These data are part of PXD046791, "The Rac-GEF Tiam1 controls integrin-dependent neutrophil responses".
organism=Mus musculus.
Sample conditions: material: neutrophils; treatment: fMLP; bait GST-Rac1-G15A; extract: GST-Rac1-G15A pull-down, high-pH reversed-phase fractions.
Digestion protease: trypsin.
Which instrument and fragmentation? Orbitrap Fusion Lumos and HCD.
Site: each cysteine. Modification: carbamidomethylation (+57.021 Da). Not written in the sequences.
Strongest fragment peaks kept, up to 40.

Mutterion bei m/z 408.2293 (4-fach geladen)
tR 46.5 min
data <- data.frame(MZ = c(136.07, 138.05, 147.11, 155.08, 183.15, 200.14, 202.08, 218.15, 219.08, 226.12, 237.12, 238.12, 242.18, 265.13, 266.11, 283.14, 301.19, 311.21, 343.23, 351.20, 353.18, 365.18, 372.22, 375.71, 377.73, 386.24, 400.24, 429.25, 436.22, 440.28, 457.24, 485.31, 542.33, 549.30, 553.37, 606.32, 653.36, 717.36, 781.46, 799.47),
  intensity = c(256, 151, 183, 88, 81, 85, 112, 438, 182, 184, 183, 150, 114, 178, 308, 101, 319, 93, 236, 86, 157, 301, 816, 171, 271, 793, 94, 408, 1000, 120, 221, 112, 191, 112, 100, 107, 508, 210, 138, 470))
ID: no confident match
Measured neutral mass: 1628.888 Da